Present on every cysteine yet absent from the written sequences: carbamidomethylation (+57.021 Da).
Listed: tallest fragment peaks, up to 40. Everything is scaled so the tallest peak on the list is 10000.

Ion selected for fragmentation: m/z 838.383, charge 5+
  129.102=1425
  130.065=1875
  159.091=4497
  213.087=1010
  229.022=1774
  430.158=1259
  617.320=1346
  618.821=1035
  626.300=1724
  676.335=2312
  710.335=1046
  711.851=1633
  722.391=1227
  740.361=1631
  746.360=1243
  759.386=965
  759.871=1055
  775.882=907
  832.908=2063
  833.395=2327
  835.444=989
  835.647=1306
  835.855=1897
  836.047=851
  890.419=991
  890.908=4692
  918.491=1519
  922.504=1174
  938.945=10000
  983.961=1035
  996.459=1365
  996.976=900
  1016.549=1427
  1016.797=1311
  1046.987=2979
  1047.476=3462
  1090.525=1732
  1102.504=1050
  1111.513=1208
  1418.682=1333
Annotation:
mz,ion
617.320,y5
746.360,y6 +E
1090.525,y9 +SEK
1418.682,y12 +NDV
832.908,y14(2+) +FV
890.419,y15(2+) +D
938.945,y16(2+) +P
626.300,y16(3+)
996.459,y17(2+) +D
1046.987,y18(2+) +T
1111.513,y19(2+) +E
722.391,b8
922.504,b10 +SI
618.821,b13(2+) +AQD
676.335,b14(2+) +D
711.851,b15(2+) +A
740.361,b16(2+) +G
775.882,b17(2+) +A
833.395,b18(2+) +D
890.908,b19(2+) +D
983.961,b20(2+) +W
1102.504,y19-H2O(2+)
213.087,DP internal
430.158,AQDD internal
159.091,immonium W
Peptide: KASAGHAVSIAQDDAGADDWETDPDFVNDVSEKEQRWGA (99%)
Chemical formula: C178H263N51O67 | Calculated monoisotopic mass: 4186.8740 Da | From protein: Src substrate cortactin (CTTN, Q14247) | Taxon: Homo sapiens

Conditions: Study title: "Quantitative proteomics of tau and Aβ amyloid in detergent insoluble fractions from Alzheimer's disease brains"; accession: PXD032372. The sample was sourced from Homo sapiens. Recorded for this sample: material: frontal cortex; clinical group: Alzheimer's disease. The digest was prepared with Lys-N. These are HCD spectra acquired on Orbitrap Eclipse.